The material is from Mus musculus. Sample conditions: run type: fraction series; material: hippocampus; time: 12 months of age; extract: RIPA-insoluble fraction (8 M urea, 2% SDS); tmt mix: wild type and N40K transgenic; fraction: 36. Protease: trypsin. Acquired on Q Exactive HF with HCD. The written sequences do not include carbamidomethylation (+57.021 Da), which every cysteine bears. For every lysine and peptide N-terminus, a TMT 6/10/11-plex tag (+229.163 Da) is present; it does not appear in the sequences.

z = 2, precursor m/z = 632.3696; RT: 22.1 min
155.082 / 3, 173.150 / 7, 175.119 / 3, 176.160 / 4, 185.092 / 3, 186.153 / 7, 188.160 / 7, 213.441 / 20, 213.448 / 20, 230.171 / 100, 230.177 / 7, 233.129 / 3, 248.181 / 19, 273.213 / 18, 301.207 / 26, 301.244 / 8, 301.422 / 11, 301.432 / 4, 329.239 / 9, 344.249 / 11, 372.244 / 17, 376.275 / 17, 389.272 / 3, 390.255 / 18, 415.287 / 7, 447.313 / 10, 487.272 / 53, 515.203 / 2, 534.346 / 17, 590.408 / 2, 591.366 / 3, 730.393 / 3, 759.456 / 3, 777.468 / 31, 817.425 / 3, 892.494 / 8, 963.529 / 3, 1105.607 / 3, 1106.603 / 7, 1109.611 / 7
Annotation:
cleaved tag 230.17
a1 273.21
b1 301.21
a2 344.25
b2 372.24
y1 376.28
y2 447.31
b3 487.27
y3 534.35
b6 730.39
y6-18 759.46
y6 777.47
b7 817.43
y7 892.49
y8 963.53
First choice: AADGSVSAK 0.99
Molecular formula: C48[13C]8H96N12[15N]2O18
Theoretical neutral mass: 1262.7236 Da
Mass error: +0.8 ppm
Share of listed intensity explained: 63%
Protein's organism: Mus musculus
Measured neutral mass: 1262.725 Da
Order not shown by the fragments: G4-V6